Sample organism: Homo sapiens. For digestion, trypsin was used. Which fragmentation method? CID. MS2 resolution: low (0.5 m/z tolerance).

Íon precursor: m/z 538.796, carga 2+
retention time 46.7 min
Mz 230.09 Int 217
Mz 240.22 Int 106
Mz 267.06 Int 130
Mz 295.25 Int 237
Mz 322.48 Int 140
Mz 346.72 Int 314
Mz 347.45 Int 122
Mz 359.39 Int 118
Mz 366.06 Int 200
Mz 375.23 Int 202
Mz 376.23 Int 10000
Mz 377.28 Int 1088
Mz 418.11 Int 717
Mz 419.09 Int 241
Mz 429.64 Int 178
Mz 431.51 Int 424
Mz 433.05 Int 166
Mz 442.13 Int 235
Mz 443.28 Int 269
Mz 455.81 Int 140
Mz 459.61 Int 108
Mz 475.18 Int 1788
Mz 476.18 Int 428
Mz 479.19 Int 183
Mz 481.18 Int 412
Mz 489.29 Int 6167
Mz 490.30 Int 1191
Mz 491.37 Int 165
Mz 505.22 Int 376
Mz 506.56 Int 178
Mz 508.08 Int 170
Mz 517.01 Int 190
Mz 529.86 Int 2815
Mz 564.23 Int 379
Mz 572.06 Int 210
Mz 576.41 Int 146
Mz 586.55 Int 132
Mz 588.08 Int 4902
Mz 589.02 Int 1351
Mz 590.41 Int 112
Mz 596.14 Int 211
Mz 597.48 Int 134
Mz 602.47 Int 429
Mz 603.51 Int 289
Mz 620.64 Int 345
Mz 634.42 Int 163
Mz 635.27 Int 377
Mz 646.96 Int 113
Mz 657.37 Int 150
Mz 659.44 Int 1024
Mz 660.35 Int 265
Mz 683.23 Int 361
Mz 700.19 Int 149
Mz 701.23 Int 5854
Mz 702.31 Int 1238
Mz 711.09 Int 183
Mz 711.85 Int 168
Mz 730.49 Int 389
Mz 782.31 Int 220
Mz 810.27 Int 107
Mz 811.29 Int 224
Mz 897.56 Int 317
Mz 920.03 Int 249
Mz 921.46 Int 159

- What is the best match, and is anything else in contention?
  (ac)-MEDGLIK(tmt)
Probability: 85%

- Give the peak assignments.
  376.23 → y_1
377.28 → y_1 M+1
418.11 → b_3
419.09 → b_3 M+1
475.18 → b_4
476.18 → b_4 M+1
489.29 → y_2
490.30 → y_2 M+1
529.86 → prec-H2O++
588.08 → b_5
589.02 → b_5 M+1
602.47 → y_3
659.44 → y_4
660.35 → y_4 M+1
683.23 → b_6-H2O
701.23 → b_6
702.31 → b_6 M+1

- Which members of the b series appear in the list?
  b3, b4, b5 and b6.